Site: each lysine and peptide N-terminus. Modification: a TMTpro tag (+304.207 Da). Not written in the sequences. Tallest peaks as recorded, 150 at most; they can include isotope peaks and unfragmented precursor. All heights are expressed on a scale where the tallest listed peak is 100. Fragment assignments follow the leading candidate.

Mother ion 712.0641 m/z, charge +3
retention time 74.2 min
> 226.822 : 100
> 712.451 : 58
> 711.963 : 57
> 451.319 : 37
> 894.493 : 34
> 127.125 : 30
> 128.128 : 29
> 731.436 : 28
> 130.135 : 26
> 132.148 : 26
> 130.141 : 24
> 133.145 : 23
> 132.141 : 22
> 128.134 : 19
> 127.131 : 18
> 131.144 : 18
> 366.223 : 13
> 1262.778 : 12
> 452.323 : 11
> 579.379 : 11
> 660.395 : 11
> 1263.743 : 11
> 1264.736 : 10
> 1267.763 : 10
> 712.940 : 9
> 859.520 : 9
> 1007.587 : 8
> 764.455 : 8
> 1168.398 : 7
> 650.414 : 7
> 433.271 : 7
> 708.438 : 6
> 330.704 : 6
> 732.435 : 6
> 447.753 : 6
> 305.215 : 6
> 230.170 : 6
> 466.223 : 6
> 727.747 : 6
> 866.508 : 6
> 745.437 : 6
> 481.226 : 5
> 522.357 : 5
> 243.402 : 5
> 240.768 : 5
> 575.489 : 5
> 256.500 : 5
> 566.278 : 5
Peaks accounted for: 451.319 (y(1)); 579.379 (y(2)); 650.414 (y(3)); 764.455 (y(4)); 433.271 (b(1)); 660.395 (b(3)); 731.436 (b(4)); 894.493 (b(5)); 1007.587 (b(6)); 866.508 (a(5)); 305.215 (tag ion); 127.125 (reporter); 127.131 (reporter); 128.128 (reporter); 128.134 (reporter); 130.135 (reporter); 130.141 (reporter); 131.144 (reporter); 132.141 (reporter); 132.148 (reporter); 133.145 (reporter); 452.323 (y(1) M+1); 732.435 (b(4) M+1)
Proposed peptide: QLNAYLFSENAQK
Certainty: 0.99
Modified residues: only the fixed ones | Formula: C84[13C]14H154N20[15N]4O28 | Mass error: -0.5 ppm | Matched intensity: 53% | Bonds covered: 9 of 12 | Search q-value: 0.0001 | Protein match: DUF4476 domain-containing protein (Bd1170, Q6MNR8) | Position in protein: 175-187 | Taxon: Bdellovibrio bacteriovorus | Precursor neutral mass: 2133.170 Da

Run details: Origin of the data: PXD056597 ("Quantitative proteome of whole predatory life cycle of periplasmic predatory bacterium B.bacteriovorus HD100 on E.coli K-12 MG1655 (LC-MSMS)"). In terms of species, the sample is from Bdellovibrio bacteriovorus HD100. The sample: strain: HD100 and K-12 MG1655; material: cell pellet; genotype: wild type; medium: Ca/HEPES buffer. Digestion was done with trypsin. Note that the instrument was Orbitrap Fusion Lumos.